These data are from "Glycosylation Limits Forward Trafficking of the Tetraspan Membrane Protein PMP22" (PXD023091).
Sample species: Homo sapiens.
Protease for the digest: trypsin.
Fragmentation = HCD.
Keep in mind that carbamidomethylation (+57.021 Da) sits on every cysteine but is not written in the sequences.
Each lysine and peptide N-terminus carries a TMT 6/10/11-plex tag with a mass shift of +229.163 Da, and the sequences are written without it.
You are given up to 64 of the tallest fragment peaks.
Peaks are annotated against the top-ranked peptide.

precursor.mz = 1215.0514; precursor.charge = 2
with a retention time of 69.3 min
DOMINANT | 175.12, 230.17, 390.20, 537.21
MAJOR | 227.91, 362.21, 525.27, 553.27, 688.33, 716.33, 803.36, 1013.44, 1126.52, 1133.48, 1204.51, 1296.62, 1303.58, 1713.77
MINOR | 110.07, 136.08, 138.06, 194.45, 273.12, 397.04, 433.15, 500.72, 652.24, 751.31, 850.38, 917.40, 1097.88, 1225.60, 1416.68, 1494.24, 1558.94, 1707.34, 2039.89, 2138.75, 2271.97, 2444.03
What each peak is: 136.08 imm. Y; 175.12 y1; 230.17 intact tag; 273.12 y2-NH3; 362.21 a1; 390.20 b1; 433.15 y3-NH3; 525.27 a2; 537.21 y4; 553.27 b2; 652.24 y5; 688.33 a3; 716.33 b3; 751.31 y6; 803.36 b4; 850.38 y7; 917.40 b5; 1013.44 y8; 1126.52 y9; 1133.48 b7; 1204.51 b8; 1225.60 y10; 1296.62 y11; 1303.58 b9; 1416.68 b10; 1713.77 y15; 2039.89 y17
Candidate sequences: {"CYYSNTDAVIYVVDSCDR": "99%"}
Modified residues: only the fixed ones
Elemental formula: C101[13C]4H158N25[15N]O36S2
Intensity explained: 84%
Cleavages seen: 14 of 17
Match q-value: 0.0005
Measured neutral mass: 2428.088 Da